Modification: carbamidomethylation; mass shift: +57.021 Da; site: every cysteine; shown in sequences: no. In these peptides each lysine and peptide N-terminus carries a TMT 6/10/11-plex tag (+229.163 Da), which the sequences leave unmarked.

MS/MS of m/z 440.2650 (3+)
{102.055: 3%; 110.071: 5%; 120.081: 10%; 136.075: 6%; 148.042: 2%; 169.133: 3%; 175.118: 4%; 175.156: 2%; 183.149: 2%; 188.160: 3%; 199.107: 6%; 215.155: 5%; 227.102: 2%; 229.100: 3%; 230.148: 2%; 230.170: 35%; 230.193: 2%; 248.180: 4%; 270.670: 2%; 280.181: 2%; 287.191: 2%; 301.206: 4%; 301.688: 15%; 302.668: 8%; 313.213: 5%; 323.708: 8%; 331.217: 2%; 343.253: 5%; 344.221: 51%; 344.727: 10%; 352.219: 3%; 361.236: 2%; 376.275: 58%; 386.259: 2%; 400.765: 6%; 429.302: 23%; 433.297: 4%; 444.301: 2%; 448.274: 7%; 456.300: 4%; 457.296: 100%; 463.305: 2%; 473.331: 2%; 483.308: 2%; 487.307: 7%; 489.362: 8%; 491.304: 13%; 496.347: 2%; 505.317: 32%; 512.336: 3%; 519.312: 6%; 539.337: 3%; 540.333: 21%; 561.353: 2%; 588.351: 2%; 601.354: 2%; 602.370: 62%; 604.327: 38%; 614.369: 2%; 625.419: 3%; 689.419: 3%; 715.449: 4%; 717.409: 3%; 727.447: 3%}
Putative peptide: GGIM[+15.9949]IPEK, almost certain, 99%
Modified residues: oxidation on M4
Calculated monoisotopic mass: 1317.7732 Da
Error: -0.0 ppm
Bonds covered: 6 of 7
Neutral mass: 1317.773 Da
Stretches of unproven order: G2-I3
Assigned peaks:
102.06: Imm-E
199.11: internal-PE-CO
227.10: internal-PE
230.17: whole tag
287.19: b1
301.69: y3²⁺
376.28: y1
429.30: a3
457.30: b3
487.31: y2-H2O
505.32: y2
540.33: b4-CH4SO
602.37: y3
604.33: b4
689.42: a5
715.45: y4
717.41: b5

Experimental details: Species: Gallus gallus. Sample conditions: strain: specific-pathogen-free chicken; material: bursa of Fabricius; fraction: 5. Digestion protease: trypsin. Run on Q Exactive Plus, fragmented with HCD.